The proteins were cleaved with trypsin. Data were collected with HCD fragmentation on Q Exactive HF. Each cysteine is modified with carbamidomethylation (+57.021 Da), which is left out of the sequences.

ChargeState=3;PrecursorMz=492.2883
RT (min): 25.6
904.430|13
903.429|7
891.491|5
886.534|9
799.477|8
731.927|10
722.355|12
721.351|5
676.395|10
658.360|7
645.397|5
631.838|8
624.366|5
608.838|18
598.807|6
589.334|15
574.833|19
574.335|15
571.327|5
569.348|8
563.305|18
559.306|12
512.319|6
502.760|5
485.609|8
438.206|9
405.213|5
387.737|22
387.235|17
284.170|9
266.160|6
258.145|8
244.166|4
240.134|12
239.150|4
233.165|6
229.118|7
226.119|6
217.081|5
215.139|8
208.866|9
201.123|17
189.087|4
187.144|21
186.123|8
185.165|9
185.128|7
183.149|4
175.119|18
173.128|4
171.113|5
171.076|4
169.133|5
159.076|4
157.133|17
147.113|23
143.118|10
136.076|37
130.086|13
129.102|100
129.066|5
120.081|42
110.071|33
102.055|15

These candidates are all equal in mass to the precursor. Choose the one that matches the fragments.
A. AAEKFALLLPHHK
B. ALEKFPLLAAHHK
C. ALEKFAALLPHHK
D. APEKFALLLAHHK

Option B, ALEKFPLLAAHHK.

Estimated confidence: confident, 99%
Peaks accounted for: immonium E 102.055, immonium H 110.071, immonium F 120.081, y1-H2O 129.102, y1-NH3 130.086, y1 147.113, a2 157.133, b2 185.128, y2-H2O 266.160, y2 284.170, int. EKF 405.213, y5 563.305, b5-H2O 571.327, b5 589.334, y6 676.395, b7 799.477, y8 886.534